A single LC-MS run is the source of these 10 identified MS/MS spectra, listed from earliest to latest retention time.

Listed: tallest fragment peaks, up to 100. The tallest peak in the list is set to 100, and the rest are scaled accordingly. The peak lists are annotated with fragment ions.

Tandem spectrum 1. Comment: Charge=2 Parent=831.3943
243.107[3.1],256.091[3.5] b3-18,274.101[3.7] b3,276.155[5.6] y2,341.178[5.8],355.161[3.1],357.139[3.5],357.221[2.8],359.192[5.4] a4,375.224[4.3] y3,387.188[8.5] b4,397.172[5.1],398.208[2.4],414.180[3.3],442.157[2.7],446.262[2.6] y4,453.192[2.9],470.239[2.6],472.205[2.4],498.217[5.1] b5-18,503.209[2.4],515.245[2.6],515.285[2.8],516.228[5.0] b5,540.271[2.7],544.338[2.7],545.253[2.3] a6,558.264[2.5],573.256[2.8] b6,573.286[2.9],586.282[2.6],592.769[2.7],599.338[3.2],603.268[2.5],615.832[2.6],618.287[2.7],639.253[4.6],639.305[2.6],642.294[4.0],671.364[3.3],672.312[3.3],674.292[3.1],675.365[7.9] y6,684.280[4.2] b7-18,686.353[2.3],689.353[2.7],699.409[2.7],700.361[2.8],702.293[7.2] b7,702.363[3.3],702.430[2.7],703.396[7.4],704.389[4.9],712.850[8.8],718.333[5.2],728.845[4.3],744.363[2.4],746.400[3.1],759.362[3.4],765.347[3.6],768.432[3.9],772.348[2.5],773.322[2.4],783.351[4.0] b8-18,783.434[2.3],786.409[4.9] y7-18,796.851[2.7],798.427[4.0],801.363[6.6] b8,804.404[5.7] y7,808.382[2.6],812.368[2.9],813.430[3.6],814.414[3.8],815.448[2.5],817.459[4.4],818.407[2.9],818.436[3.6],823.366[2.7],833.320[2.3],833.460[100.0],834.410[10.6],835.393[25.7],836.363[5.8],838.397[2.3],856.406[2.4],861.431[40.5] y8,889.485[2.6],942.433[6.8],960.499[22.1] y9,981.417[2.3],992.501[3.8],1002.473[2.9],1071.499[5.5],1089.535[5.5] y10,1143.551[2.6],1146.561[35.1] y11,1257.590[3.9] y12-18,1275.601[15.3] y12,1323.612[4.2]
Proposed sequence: GTDLEGEVGETQAVEK 0.99
Elemental formula: C68H112N18O30 | Calculated monoisotopic mass: 1660.7792 Da | Share of listed intensity explained: 36% | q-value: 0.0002 | Precursor neutral mass: 1660.774 Da

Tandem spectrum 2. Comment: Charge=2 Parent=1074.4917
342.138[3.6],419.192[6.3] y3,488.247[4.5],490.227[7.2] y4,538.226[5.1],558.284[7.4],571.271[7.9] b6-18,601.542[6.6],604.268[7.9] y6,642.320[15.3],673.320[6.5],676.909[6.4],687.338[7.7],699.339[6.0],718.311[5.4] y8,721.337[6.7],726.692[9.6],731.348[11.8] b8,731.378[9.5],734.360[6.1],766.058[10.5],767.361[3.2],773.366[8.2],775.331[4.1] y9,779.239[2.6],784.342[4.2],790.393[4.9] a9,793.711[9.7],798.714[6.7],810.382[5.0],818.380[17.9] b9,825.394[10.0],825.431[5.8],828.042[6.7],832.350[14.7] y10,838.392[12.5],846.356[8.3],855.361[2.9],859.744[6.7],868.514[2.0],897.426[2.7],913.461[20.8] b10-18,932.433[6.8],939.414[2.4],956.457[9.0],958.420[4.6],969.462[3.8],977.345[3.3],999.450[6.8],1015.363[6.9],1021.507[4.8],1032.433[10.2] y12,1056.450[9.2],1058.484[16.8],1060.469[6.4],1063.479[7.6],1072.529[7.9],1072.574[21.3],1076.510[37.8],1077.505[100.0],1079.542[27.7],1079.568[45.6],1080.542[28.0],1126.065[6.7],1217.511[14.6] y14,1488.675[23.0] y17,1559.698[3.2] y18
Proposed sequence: (ac)-AATTTTAASINAEAGGGGGGAEDR 0.99
Elemental formula: C84H138N28O38 | Calculated monoisotopic mass: 2146.9727 Da | Share of listed intensity explained: 22% | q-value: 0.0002 | Precursor neutral mass: 2146.969 Da

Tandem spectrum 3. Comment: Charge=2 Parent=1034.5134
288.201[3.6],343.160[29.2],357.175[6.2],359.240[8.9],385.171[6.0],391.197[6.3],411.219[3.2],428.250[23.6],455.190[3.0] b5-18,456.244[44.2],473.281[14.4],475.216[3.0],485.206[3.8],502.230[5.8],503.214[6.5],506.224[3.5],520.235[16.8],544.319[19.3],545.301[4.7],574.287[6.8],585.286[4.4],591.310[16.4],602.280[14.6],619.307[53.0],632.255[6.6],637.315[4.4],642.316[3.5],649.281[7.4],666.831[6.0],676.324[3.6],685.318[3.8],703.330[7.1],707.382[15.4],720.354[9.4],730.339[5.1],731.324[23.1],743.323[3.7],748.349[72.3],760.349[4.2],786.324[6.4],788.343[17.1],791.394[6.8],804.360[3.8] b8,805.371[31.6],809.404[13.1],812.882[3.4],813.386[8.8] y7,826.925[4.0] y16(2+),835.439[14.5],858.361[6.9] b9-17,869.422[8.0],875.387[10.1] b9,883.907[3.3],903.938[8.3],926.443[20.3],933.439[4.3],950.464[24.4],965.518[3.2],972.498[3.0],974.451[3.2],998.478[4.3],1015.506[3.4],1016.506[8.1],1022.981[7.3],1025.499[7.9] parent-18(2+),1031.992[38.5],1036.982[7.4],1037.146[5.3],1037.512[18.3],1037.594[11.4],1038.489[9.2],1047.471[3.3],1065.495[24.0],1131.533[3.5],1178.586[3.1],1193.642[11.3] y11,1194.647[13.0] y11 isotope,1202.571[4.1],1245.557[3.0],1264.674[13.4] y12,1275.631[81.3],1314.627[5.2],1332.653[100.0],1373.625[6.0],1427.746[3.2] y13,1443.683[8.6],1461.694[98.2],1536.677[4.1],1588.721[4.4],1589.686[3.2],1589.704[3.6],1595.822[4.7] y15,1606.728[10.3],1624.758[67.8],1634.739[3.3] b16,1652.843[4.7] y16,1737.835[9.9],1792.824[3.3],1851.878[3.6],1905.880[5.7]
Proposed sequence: EATNGPAYAPIVAYESSSLK 0.90
Elemental formula: C92H142N22O32 | Calculated monoisotopic mass: 2067.0161 Da | Share of listed intensity explained: 7% | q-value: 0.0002 | Precursor neutral mass: 2067.012 Da

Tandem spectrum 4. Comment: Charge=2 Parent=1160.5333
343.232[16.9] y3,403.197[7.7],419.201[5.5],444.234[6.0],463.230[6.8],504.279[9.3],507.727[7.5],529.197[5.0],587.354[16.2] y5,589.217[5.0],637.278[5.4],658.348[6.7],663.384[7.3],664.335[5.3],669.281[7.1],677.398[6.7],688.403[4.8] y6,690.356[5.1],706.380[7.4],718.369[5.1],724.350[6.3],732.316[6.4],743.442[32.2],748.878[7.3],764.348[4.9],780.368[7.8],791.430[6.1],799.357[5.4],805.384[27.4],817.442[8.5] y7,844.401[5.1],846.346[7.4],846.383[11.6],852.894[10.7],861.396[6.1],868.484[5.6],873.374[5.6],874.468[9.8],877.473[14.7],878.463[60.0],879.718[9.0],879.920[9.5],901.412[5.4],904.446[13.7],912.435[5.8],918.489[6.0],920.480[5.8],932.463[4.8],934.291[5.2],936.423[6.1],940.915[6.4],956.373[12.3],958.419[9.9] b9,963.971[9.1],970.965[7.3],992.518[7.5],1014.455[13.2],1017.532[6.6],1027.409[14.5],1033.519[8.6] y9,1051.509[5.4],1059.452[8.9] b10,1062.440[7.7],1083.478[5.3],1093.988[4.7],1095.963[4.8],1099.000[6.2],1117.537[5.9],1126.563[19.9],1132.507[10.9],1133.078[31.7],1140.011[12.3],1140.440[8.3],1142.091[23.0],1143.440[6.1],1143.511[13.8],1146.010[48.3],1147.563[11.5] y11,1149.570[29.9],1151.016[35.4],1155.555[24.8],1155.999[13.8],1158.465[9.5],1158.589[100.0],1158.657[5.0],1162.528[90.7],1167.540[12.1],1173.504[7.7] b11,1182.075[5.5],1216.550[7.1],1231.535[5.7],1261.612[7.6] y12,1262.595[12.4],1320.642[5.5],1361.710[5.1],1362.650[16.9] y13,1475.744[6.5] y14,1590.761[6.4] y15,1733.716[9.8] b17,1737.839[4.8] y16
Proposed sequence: FSSSSSFDLTNGGSEETPFPVK 0.90
Elemental formula: C102H150N24O38 | Calculated monoisotopic mass: 2319.0543 Da | Share of listed intensity explained: 12% | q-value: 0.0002 | Precursor neutral mass: 2319.052 Da

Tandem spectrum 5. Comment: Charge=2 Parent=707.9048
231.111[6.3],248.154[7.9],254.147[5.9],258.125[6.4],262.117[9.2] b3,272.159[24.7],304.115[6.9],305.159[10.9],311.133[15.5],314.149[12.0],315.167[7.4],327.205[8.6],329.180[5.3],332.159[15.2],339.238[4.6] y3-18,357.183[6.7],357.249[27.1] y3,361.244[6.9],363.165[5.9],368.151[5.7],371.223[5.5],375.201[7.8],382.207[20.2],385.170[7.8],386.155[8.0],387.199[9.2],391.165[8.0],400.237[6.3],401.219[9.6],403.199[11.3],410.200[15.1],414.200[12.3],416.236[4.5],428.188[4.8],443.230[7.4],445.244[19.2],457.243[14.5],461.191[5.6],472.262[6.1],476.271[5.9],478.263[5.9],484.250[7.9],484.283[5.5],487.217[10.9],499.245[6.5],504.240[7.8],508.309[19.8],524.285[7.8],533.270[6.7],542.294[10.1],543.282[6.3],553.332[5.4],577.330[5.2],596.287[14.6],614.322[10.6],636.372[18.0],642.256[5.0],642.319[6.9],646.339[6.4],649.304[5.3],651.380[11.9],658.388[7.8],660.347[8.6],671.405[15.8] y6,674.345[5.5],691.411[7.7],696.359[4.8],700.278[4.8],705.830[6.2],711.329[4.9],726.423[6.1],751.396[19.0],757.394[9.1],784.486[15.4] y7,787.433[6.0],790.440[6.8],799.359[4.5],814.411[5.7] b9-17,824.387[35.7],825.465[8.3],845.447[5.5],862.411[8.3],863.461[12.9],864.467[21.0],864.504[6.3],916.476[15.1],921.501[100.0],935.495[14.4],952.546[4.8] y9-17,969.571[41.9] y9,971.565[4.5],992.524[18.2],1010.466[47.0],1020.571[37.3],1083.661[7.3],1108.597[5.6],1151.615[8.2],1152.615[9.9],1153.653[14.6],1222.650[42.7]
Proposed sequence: GFGALGQLSNIPLK 0.90
Elemental formula: C65H107N17O18 | Calculated monoisotopic mass: 1413.7980 Da | Share of listed intensity explained: 11% | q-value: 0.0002 | Precursor neutral mass: 1413.795 Da

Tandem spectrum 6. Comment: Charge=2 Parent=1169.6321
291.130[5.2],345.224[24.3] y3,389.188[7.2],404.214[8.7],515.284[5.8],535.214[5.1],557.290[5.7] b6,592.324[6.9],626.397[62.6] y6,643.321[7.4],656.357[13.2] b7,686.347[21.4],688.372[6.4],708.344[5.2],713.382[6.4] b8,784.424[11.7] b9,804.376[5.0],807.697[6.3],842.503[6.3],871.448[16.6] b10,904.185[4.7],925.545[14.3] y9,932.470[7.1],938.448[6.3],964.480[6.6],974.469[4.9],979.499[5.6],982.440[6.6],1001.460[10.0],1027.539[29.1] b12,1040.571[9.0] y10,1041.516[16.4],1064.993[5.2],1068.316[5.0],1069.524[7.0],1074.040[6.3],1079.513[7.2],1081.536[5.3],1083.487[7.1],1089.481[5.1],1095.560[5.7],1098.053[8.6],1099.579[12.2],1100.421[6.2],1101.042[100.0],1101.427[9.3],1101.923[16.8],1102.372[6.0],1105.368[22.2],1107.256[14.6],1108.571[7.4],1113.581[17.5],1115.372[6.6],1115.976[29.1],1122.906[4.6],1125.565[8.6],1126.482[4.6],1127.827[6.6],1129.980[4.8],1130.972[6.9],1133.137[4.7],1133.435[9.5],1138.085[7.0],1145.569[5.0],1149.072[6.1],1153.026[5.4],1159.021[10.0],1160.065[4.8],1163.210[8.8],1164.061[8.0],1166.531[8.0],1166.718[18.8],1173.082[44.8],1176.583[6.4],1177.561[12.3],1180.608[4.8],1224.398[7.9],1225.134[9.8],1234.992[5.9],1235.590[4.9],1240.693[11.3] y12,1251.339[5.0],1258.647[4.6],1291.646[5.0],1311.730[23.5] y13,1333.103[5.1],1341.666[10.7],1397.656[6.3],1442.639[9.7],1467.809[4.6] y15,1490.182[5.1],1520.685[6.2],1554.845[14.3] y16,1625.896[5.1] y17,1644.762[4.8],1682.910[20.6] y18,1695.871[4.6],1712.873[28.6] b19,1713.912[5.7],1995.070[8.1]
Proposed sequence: VDIASAVGASGVALSDEGLPAIVAR 0.90
Elemental formula: C101H172N28O35 | Calculated monoisotopic mass: 2337.2540 Da | Share of listed intensity explained: 28% | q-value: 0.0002 | Precursor neutral mass: 2337.250 Da

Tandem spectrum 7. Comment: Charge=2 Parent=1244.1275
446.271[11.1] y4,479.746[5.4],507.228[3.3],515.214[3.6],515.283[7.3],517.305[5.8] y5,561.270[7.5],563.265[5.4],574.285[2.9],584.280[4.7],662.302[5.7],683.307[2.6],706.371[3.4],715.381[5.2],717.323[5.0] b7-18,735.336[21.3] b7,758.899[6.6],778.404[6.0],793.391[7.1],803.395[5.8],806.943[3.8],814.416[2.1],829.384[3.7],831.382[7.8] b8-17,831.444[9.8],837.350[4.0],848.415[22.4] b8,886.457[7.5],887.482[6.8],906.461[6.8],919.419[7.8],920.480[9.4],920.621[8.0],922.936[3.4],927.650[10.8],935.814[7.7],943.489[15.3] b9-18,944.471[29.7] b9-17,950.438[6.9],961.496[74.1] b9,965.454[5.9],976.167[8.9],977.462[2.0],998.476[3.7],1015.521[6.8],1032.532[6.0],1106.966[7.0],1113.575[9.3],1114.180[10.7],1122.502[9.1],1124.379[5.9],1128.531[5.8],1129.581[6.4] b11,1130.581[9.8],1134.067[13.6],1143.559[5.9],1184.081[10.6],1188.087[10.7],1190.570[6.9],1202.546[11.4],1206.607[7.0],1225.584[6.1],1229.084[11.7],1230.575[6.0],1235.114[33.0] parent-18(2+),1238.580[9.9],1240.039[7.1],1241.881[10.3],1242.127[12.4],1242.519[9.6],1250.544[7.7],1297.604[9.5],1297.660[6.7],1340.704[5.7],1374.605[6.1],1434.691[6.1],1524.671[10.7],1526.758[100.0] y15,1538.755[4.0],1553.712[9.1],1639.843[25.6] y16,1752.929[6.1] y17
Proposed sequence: FTSGNDILLPAFSSSATNFATLGR 0.90
Elemental formula: C111H171N29O36 | Calculated monoisotopic mass: 2486.2442 Da | Share of listed intensity explained: 43% | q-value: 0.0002 | Precursor neutral mass: 2486.240 Da

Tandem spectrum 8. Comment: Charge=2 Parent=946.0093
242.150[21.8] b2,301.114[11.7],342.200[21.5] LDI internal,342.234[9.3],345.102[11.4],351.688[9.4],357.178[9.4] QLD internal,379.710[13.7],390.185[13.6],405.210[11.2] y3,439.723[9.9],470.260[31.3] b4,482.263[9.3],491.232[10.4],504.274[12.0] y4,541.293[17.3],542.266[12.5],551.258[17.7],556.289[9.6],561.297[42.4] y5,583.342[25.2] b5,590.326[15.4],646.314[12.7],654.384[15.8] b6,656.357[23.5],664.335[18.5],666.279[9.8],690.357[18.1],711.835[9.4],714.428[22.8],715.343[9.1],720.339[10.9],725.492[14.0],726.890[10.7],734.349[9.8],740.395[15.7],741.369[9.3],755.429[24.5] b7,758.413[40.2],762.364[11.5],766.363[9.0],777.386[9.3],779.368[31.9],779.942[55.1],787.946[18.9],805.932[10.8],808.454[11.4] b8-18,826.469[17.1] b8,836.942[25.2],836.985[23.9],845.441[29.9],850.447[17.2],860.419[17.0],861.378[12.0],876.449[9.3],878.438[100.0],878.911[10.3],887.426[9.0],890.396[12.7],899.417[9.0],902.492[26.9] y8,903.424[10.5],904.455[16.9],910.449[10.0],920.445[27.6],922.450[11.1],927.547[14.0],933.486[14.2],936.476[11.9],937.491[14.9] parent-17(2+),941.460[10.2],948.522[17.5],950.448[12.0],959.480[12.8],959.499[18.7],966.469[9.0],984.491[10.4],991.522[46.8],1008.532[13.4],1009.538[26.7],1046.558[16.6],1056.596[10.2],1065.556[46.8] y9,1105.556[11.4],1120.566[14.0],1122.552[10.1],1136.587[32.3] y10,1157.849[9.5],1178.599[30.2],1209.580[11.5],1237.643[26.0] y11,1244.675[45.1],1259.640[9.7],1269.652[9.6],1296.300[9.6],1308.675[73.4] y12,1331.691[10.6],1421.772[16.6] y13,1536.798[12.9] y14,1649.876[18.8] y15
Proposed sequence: LQLDIATAYDLIGVETR 0.99
Elemental formula: C84H139N21O28 | Calculated monoisotopic mass: 1890.0098 Da | Share of listed intensity explained: 28% | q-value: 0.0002 | Precursor neutral mass: 1890.004 Da

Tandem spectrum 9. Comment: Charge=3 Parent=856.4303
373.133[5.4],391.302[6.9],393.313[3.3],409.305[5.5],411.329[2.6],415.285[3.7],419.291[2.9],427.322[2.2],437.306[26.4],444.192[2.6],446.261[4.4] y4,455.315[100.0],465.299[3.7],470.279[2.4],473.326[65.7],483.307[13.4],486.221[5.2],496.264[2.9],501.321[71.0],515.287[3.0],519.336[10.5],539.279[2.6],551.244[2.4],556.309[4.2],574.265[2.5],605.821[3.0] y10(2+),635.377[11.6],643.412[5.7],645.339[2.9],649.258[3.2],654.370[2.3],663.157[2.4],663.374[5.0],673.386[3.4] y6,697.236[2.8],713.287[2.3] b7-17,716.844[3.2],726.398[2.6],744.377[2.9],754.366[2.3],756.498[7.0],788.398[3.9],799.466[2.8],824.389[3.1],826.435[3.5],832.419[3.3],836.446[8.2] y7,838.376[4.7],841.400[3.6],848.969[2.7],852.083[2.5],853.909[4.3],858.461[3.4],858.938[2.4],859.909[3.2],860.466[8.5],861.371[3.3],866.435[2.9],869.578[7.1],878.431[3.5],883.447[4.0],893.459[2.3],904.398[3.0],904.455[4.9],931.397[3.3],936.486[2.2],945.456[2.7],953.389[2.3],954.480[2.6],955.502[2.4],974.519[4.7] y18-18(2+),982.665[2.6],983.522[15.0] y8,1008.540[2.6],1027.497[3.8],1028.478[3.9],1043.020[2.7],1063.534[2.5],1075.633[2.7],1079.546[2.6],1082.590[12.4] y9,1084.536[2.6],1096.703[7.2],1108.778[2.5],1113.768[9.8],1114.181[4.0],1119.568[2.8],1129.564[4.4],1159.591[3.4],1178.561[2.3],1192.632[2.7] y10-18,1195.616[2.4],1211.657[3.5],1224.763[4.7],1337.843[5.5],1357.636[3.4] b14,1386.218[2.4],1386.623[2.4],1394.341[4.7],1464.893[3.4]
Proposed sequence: GMEGLNQAEVGTGLQVFYNLGELK 0.90
Elemental formula: C113H179N29O37S | Calculated monoisotopic mass: 2566.2737 Da | Share of listed intensity explained: 9% | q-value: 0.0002 | Precursor neutral mass: 2566.269 Da
Probable co-eluting peptide: NEEIQNLILGLGLGVK/2 at m/z 855.49, with b3 373.133, b4 486.221, y7 643.412, y8 756.498, b7 841.400, y9 869.578, y10 982.665, y11 1096.703, y12 1224.763, y13 1337.843

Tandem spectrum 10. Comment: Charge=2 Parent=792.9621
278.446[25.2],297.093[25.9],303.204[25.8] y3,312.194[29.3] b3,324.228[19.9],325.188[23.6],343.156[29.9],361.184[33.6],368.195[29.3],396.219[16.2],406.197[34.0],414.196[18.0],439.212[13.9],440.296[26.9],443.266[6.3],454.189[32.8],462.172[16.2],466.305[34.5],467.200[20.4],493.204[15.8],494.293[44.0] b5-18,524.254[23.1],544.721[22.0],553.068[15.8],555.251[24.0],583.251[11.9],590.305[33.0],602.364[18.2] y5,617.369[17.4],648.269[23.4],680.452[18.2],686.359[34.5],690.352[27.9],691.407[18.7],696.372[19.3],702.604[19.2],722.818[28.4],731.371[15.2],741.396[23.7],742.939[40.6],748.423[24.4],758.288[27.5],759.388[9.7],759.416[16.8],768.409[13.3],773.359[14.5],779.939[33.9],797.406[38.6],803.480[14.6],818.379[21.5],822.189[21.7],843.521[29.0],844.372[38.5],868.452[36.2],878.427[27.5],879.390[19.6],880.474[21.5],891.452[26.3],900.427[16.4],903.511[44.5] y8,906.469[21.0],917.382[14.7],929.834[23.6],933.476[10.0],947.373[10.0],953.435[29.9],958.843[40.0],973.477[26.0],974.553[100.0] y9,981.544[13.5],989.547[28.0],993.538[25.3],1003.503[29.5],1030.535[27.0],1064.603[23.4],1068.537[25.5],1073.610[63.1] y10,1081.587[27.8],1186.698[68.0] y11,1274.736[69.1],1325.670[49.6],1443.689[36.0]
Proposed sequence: TPLSLVAGLMWLGVK 0.99
Elemental formula: C75H125N17O18S | Calculated monoisotopic mass: 1583.9109 Da | Share of listed intensity explained: 18% | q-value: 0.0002 | Precursor neutral mass: 1583.910 Da

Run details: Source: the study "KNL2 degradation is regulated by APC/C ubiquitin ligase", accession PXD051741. Sample source (organism): Arabidopsis thaliana. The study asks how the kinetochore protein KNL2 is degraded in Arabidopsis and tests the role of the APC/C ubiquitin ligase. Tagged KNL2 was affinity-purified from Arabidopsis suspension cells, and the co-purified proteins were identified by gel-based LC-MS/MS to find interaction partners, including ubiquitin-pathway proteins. Sample conditions: extract: IgG bead affinity purification, in-gel tryptic digest. Digestion of the proteins employed trypsin. Recorded on maXis.